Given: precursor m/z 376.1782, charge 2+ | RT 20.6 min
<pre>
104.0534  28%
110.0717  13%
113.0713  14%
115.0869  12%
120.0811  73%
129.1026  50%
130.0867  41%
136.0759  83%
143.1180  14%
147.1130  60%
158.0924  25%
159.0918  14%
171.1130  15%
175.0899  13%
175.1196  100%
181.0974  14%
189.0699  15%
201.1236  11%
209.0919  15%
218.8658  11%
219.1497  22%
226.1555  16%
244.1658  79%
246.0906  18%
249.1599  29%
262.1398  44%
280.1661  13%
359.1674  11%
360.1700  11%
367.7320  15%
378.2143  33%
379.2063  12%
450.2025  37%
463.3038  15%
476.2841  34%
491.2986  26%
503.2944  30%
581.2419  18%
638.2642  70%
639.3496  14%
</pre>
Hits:
1. LGMGMDK (99%)
Modified residues: none
Formula: C30H54N8O10S2
Error: +1.9 ppm
Matched intensity: 34%
Observed mass: 750.342 Da
Order not fixed by the main ion series: G4-M5
Annotated peaks:
immonium M: 104.0534
y1-H2O: 129.1026
y1-NH3: 130.0867
a2: 143.1180
y1: 147.1130
b2: 171.1130
int GMG: 246.0906
y2: 262.1398
y4: 450.2025
y5: 581.2419
y6: 638.2642

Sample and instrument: Protease for the digest: trypsin. Measurements were performed with Q Exactive as the instrument.